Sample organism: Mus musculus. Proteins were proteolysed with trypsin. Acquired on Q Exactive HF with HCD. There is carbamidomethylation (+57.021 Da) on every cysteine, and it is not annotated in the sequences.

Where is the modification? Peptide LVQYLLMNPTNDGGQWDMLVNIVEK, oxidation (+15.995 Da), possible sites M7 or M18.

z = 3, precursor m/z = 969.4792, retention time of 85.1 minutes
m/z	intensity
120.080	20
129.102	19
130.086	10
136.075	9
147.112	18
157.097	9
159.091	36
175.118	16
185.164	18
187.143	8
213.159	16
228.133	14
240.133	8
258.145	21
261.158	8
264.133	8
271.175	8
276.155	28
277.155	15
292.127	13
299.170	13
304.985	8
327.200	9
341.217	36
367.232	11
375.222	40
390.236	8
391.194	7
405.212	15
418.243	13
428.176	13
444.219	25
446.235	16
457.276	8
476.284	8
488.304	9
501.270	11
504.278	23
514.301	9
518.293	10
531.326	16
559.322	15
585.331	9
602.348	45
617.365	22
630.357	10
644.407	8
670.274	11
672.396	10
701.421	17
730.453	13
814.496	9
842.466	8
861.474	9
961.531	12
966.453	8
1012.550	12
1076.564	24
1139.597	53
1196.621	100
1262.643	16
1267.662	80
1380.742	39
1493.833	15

It is M18, and not M7, that fits y8 at 961.531, y9 at 1076.564 and y10 at 1262.643. The answer is M18, corresponding to LVQYLLMNPTNDGGQWDM(ox)LVNIVEK.

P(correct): 0.99
What each peak is:
m/z 129.102: y1-H2O
m/z 130.086: y1-NH3
m/z 136.075: immonium Y
m/z 147.112: y1
m/z 159.091: immonium W
m/z 185.164: a2
m/z 213.159: b2
m/z 258.145: y2-H2O
m/z 276.155: y2
m/z 327.200: internal-LVN
m/z 341.217: b3
m/z 375.222: y3
m/z 390.236: internal-YLL
m/z 391.194: internal-VQY
m/z 405.212: internal-QYL
m/z 428.176: internal-PTND
m/z 476.284: a4
m/z 488.304: y4
m/z 504.278: b4
m/z 518.293: internal-QYLL
m/z 585.331: y5-NH3
m/z 602.348: y5
m/z 617.365: b5
m/z 701.421: y6
m/z 730.453: b6
m/z 814.496: y7
m/z 861.474: b7
m/z 961.531: y8
m/z 966.453: y17²⁺
m/z 1076.564: y9
m/z 1262.643: y10